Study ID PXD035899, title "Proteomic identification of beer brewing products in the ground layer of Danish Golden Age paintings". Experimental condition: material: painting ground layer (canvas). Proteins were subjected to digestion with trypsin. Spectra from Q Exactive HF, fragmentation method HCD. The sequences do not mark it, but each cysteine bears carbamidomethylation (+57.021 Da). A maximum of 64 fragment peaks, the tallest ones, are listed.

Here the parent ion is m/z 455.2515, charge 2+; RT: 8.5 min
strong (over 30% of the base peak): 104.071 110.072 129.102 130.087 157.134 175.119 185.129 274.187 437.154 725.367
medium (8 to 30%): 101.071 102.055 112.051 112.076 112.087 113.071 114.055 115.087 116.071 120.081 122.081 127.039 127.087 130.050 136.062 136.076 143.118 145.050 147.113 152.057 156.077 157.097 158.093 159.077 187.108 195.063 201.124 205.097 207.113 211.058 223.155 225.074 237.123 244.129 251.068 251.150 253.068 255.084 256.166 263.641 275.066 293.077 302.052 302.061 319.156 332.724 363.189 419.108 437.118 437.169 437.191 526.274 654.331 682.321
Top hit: ALAQHDVR (95%)
Formula: C38H64N14O12 | Explained intensity: 38% | Measured neutral mass: 908.488 Da | Specificity: one end was not made by the enzyme
Assignments: 175.119 y1, 274.187 y2, 526.274 y4, 263.641 y4²⁺, 654.331 y5, 725.367 y6, 363.189 y6²⁺, 185.129 b2, 256.166 b3, 158.093 y1-NH3, 319.156 y5-NH3²⁺, 157.134 a2, 101.071 Imm-Q, 110.072 Imm-H, 112.087 Imm-R-NH3